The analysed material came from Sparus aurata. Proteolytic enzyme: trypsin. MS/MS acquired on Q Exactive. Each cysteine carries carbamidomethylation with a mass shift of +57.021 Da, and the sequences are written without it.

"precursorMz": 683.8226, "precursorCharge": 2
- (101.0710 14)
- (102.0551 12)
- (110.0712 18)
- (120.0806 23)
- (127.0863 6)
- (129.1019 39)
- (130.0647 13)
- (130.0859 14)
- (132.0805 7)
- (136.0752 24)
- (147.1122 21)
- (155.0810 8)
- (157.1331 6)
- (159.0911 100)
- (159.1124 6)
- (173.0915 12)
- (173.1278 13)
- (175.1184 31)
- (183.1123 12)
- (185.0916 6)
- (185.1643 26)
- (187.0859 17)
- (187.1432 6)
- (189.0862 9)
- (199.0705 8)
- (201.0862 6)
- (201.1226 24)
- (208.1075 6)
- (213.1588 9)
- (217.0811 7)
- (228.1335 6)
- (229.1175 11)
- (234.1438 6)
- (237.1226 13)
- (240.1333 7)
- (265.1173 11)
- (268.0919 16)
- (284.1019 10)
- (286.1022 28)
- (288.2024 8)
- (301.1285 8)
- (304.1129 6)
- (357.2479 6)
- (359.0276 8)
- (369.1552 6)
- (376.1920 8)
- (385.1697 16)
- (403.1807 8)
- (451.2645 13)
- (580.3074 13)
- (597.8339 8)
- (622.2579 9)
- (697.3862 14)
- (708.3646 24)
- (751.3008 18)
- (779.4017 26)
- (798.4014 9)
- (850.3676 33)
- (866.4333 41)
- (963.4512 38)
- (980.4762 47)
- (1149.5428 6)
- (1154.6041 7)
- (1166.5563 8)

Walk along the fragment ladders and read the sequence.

The neutral mass calculated from the precursor m/z 683.8226 and charge 2+ is 1365.631 Da.

y series | from C-terminus | start H2O + H+ (19.018):
y1 175.1184: +156.1006 = R
y2 288.2024: +113.0840 = L/I
y3 451.2645: +163.0621 = Y
y4 580.3074: +129.0429 = E
y5 708.3646: +128.0572 = Q
y6 779.4017: +71.0371 = A
y7 866.4333: +87.0316 = S
y8 980.4762: +114.0429 = N
y9 1166.5563: +186.0801 = W
Interval from the last y ion to the full peptide (MH+): 200.08 = a mass that would fit A + E

That gives (200.08 Da)WNSAQEYLR; these steps do not settle the rest. Leu and Ile weigh the same, so both are written L.

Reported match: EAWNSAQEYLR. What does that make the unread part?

200.08 = EA (calculated 200.080)
Its calculated mass is 1365.631 Da, and the precursor gives 1365.631.

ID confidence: 0.99
Interpreted peaks:
ion	m/z
W immonium	159.0911
y8	980.4762
y7	866.4333
y8-NH3	963.4512
y1	175.1184
y6	779.4017
Y immonium	136.0752
y5	708.3646
Q immonium	101.0710
y3	451.2645
y4	580.3074
a1	102.0551
a2	173.0915
y2	288.2024
internal-WN	301.1285
y9	1166.5563
b2	201.0862
b3-H2O	369.1552